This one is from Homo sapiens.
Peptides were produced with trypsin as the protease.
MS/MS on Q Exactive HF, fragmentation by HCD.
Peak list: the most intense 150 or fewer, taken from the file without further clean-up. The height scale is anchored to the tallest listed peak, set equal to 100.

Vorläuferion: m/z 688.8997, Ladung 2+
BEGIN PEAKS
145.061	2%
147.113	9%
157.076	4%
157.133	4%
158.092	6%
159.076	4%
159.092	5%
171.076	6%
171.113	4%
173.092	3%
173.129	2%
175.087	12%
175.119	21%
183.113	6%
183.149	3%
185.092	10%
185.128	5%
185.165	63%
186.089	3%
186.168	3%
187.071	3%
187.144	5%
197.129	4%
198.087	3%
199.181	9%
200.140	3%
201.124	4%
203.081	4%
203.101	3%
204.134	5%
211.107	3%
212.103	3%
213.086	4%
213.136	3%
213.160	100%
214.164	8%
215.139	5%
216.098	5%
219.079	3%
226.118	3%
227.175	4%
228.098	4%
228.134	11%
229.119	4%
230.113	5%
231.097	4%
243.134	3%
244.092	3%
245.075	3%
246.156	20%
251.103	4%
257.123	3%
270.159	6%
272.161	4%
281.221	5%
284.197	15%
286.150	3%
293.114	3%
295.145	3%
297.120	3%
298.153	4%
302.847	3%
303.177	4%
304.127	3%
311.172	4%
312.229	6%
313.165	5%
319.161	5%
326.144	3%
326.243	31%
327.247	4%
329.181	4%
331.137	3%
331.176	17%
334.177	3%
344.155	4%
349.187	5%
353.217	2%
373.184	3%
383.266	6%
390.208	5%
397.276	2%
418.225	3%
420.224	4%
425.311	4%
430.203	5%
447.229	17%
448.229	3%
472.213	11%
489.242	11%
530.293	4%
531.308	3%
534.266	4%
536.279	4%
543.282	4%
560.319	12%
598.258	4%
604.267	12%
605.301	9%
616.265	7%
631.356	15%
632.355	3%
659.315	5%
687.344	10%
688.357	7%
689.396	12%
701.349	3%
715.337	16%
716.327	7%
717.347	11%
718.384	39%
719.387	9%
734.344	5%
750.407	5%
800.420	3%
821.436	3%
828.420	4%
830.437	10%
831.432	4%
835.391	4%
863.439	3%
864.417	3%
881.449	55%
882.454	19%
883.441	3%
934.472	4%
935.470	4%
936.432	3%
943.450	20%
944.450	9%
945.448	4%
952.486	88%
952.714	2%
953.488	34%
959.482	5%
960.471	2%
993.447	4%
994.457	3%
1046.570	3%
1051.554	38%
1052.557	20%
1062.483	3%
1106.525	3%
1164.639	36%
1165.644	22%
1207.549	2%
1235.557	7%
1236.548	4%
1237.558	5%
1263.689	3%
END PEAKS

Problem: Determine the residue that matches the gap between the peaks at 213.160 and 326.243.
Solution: The match is leucine or isoleucine (L/I): gap 113.083, residue mass 113.084.

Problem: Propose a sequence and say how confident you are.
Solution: IVLVAYSALGSQR
Assignment confidence: 0.99

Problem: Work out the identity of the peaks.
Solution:
145.061: internal GS
157.133: internal AL-CO
158.092: y_1-NH3
159.076: internal SA
171.113: internal VA
175.119: y_1
185.128: internal AL
185.165: a_2
186.168: a_2 13C
198.087: internal SQ-H2O
213.160: b_2
214.164: b_2 13C
216.098: internal SQ
251.103: internal YS
272.161: internal SAL
284.197: internal LVA
286.150: y_2-NH3
303.177: y_2
312.229: internal VLV
326.243: b_3
327.247: b_3 13C
329.181: internal SALG
334.177: internal VAY
373.184: y_3-NH3
383.266: internal VLVA
390.208: y_3
425.311: b_4
430.203: y_4-NH3
447.229: y_4
448.229: y_4 13C
543.282: y_5-NH3
560.319: y_5
631.356: y_6
632.355: y_6 13C
718.384: y_7
719.387: y_7 13C
863.439: y_8-H2O
864.417: y_8-NH3
881.449: y_8
882.454: y_8 13C
934.472: y_9-H2O
935.470: y_9-H2O 13C
952.486: y_9
953.488: y_9 13C
1051.554: y_10
1052.557: y_10 13C
1164.639: y_11
1165.644: y_11 13C

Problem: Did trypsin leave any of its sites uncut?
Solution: None.

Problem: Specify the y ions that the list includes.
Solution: y1, y2, y3, y4, y5, y6, y7, y8, y9, y10 and y11.

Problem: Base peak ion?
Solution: The peak at m/z 213.160 is assigned to b_2, which represents the first 2 residues (IV), charge 1+.

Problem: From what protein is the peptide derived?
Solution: Aldo-keto reductase family 1 member C3 (AKR1C3, P42330), residues 211 to 223 (shared; other genes: 1).